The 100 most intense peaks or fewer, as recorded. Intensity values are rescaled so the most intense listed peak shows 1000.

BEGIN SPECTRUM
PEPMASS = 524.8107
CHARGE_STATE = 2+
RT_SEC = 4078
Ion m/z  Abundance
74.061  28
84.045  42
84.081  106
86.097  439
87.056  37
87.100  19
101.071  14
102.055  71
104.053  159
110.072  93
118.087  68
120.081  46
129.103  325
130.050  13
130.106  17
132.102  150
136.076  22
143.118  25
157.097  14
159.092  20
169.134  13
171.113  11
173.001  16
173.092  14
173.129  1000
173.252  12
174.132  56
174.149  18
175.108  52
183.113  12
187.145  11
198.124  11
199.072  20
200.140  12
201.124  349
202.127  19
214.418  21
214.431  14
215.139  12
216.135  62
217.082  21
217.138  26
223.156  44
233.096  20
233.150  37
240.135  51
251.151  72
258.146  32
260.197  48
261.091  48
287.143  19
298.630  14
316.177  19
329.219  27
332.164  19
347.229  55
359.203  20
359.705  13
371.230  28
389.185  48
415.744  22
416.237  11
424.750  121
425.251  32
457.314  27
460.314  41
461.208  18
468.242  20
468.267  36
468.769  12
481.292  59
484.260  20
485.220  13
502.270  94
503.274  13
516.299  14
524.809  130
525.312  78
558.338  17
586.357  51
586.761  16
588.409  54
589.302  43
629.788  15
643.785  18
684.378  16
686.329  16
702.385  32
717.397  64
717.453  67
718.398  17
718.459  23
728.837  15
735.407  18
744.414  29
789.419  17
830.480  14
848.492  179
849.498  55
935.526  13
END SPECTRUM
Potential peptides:
#1 SLMEKISKL, probability 0.99
Modified residues: none
Elemental formula: C46H85N11O14S
Monoisotopic mass: 1047.5998 Da
Explained intensity: 71%
Bonds covered: 8 of 8
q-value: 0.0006
Order not shown by the fragments: none
Fragment assignments:
- 84.045: imm(E-H2O)
- 84.081: imm(K-NH3)
- 86.097: imm(L/I)
- 87.100: imm(L/I) isotope
- 102.055: imm(E)
- 104.053: imm(M)
- 132.102: y1
- 173.129: a2
- 174.132: a2 isotope
- 183.113: b2-H2O
- 198.124: int SK-H2O
- 201.124: b2
- 202.127: b2 isotope
- 216.135: int SK
- 233.096: int ME-CO
- 240.135: int EK-H2O
- 258.146: int EK
- 260.197: y2
- 261.091: int ME
- 329.219: y3-H2O
- 332.164: b3
- 347.229: y3
- 371.230: int EKI
- 389.185: int MEK
- 415.744: y7-H2O²⁺
- 416.237: y7-NH3²⁺
- 424.750: y7²⁺
- 425.251: y7²⁺ isotope
- 457.314: int KISK
- 460.314: y4
- 461.208: b4
- 481.292: y8²⁺
- 502.270: int LMEK
- 503.274: int LMEK isotope
- 516.299: precursor-NH3²⁺
- 524.809: precursor²⁺
- 525.312: precursor²⁺ isotope
- 588.409: y5
- 589.302: b5
- 684.378: b6-H2O
- 702.385: b6
- 717.453: y6
- 718.459: y6 isotope
- 789.419: b7
- 830.480: y7-H2O
- 848.492: y7
- 849.498: y7 isotope

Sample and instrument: Species of origin: Homo sapiens. Recorded for this sample: strain: HAP1; material: cultured cells; extract: HLA class I immunopeptides (W6/32 immunoprecipitation). Proteolytic digestion was not part of the sample preparation. Acquisition details: instrument Q Exactive HF, fragmentation HCD.